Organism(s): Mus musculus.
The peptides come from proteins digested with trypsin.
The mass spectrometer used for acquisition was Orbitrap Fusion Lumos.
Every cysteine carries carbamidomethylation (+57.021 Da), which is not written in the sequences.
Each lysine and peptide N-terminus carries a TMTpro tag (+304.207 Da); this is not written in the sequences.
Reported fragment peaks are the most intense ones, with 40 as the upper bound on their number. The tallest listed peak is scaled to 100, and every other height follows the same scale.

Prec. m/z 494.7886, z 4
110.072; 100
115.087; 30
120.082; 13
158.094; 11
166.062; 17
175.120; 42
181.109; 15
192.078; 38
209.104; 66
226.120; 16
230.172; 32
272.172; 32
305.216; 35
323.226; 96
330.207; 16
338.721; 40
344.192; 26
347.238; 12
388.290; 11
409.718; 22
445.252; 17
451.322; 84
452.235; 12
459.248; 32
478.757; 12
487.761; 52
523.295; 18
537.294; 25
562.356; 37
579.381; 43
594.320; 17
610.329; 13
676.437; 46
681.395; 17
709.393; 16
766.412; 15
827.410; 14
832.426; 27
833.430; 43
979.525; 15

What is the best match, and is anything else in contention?
1. AHSSMVGVNLPQK - confident, 99%

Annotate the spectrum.
110.072 [imm. H], 226.120 [int. PQ], 305.216 [tag ion], 330.207 [y3-17^2+], 338.721 [y3^2+], 344.192 [b4^2+], 409.718 [b5^2+], 451.322 [y1], 459.248 [b6^2+], 478.757 [b7-18^2+], 487.761 [b7^2+], 537.294 [b8^2+], 562.356 [y2-17], 579.381 [y2], 594.320 [b9^2+], 676.437 [y3]

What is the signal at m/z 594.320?
Ion b9^2+ is the peak at m/z 594.320: the first 9 residues (AHSSMVGVN), charge 2+.

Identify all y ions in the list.
y1, y2 and y3.